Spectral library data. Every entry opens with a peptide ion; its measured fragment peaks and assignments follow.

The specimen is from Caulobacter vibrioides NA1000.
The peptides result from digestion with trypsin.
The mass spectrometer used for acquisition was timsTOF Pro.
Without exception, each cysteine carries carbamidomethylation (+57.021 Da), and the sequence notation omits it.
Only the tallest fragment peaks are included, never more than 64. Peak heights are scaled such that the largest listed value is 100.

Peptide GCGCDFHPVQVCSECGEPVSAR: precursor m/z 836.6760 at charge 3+
230.363 = 6,
333.187 = 15 "y3",
377.112 = 4 "int(CSE)",
386.114 = 6,
439.207 = 6,
492.221 = 5,
524.215 = 5,
529.307 = 47 "y5",
543.715 = 7,
579.730 = 5 "b10 2+",
588.183 = 4,
606.225 = 5,
606.751 = 4,
610.138 = 8,
626.253 = 5 "y11 2+",
629.259 = 14 "b11 2+",
637.766 = 5,
658.356 = 8 "y6",
670.231 = 5,
676.292 = 6,
700.774 = 6 "b12-NH3 2+",
705.986 = 6,
709.149 = 6,
709.280 = 4 "b12 2+",
709.786 = 6 "b12 2+ M+1",
715.389 = 14,
716.370 = 6,
717.358 = 4,
720.573 = 6,
722.334 = 5,
725.662 = 5,
729.433 = 5,
730.952 = 6,
741.609 = 5,
758.344 = 7,
796.289 = 4,
799.214 = 4,
802.674 = 4,
808.315 = 5 "b14-H2O 2+",
816.145 = 4,
817.818 = 8,
821.052 = 6,
834.278 = 4 "b7",
838.386 = 5,
838.904 = 4,
860.024 = 8,
875.385 = 5,
875.416 = 6 "y8",
875.446 = 5,
925.850 = 4 "b16 2+",
980.460 = 5,
990.368 = 4 "b17 2+",
990.861 = 9 "b17 2+ M+1",
1004.451 = 12 "y9",
1005.430 = 6,
1037.458 = 8 "y18 2+",
1038.961 = 7,
1039.470 = 11,
1062.481 = 4,
1088.932 = 7,
1092.479 = 5,
1633.614 = 18 "b14",
2290.968 = 38 "y20",
2510.024 = 100
Confidence: 99%

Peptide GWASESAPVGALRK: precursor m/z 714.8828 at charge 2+
199.087 = 3,
242.187 = 2,
244.108 = 9 "b2",
252.133 = 2,
315.143 = 4 "b3",
322.110 = 3,
327.143 = 2,
353.149 = 2,
356.150 = 5,
357.143 = 4,
374.184 = 2,
385.141 = 3,
397.208 = 2,
402.173 = 4 "b4",
416.296 = 7 "y3",
429.199 = 2,
449.146 = 2,
450.281 = 3,
451.256 = 3,
462.218 = 2,
473.208 = 2,
485.206 = 3,
503.226 = 2,
505.292 = 3 "y10-H2O 2+",
514.296 = 2 "y10 2+",
515.801 = 3,
529.253 = 2,
539.232 = 4,
542.232 = 3,
544.352 = 8 "y5",
544.376 = 3,
557.235 = 2,
557.808 = 4 "y11 2+",
570.237 = 2,
582.232 = 3,
590.258 = 3 "a6",
592.813 = 4,
593.823 = 3,
594.823 = 4,
600.240 = 2 "b6-H2O",
612.384 = 3,
615.357 = 4,
618.246 = 4 "b6",
629.364 = 3,
643.418 = 2 "y6",
670.805 = 2,
671.277 = 9 "b7-H2O",
706.866 = 2,
707.910 = 2,
723.441 = 5,
723.461 = 3 "y7-NH3",
740.453 = 4,
740.479 = 50 "y7",
771.443 = 3,
803.442 = 2,
811.515 = 11 "y8",
898.546 = 17 "y9",
1027.583 = 4 "y10",
1028.598 = 6,
1097.616 = 2 "y11-NH3",
1114.626 = 9 "y11",
1185.659 = 17 "y12",
1410.752 = 6,
1428.765 = 100
Confidence: 99%

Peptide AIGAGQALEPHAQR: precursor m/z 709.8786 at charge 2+
235.142 = 5,
242.149 = 8 "b3",
263.138 = 4,
285.193 = 3 "a4",
313.186 = 4 "b4",
338.144 = 3,
350.144 = 2,
360.685 = 2,
369.160 = 3,
371.197 = 2,
374.212 = 2 "y3",
376.214 = 2,
393.301 = 2,
396.224 = 4,
439.192 = 3,
442.238 = 3,
453.231 = 3,
453.244 = 7,
459.280 = 3,
470.275 = 9,
480.249 = 2 "b6-H2O",
481.238 = 14 "b6-NH3",
488.770 = 2,
498.265 = 12 "b6",
507.259 = 2,
511.273 = 10 "y4",
517.261 = 4,
525.281 = 3 "y9 2+",
545.291 = 3,
552.292 = 3,
553.256 = 2,
569.304 = 8 "b7",
577.831 = 3,
581.297 = 2,
589.308 = 7 "y11 2+",
592.297 = 5,
601.330 = 2,
608.324 = 76 "y5",
617.817 = 26 "y12 2+",
665.371 = 2 "b8-NH3",
698.357 = 2,
698.407 = 2,
701.369 = 4 "prec-NH3 2+",
702.364 = 4,
737.366 = 33 "y6",
793.412 = 4 "b9-H2O",
811.427 = 12 "b9",
832.438 = 3 "y7-H2O",
833.418 = 3 "y7-NH3",
850.454 = 28 "y7",
851.476 = 2,
861.430 = 2,
921.491 = 26 "y8",
923.486 = 3,
1049.539 = 5 "y9",
1060.519 = 3,
1089.536 = 6 "y10-NH3",
1106.569 = 31 "y10",
1106.601 = 4,
1178.610 = 8,
1234.620 = 5 "y12",
1244.655 = 2 "b13",
1329.711 = 5 "y13-H2O",
1417.759 = 100
Confidence: 99%

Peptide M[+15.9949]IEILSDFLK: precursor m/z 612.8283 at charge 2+
233.109 = 19,
233.131 = 26 "a2",
243.112 = 9 "b2-H2O",
326.158 = 25,
326.167 = 16,
327.143 = 8,
339.167 = 11,
340.162 = 10,
350.135 = 10 "int(SDF)",
356.200 = 10,
374.150 = 7,
390.167 = 10 "b3",
392.174 = 12,
397.135 = 11,
408.268 = 13,
452.232 = 5,
463.216 = 14 "int(LSDF)",
469.248 = 13,
475.260 = 17 "a4",
476.282 = 10,
478.254 = 6,
478.621 = 10,
479.197 = 9,
489.264 = 11,
498.474 = 11,
503.244 = 7 "b4",
503.287 = 9,
522.287 = 21 "y4",
522.701 = 8,
522.867 = 7,
523.802 = 5,
544.808 = 18,
545.297 = 8,
547.255 = 6,
548.315 = 8,
552.345 = 9,
571.834 = 13,
572.326 = 15,
588.341 = 9,
595.159 = 6,
609.322 = 11 "y5",
639.323 = 8,
673.367 = 8,
676.292 = 8,
702.380 = 7,
705.384 = 5 "y6-NH3",
707.358 = 10,
722.407 = 74 "y6",
736.400 = 7,
737.449 = 6,
755.382 = 8,
758.410 = 6,
761.435 = 7,
772.434 = 8,
788.435 = 8,
803.437 = 8,
818.409 = 6 "b7",
835.489 = 47 "y7",
853.396 = 10,
947.451 = 7 "b8-H2O",
947.514 = 8 "y8-NH3",
964.535 = 100 "y8",
1079.645 = 13,
1160.657 = 42
Confidence: 99%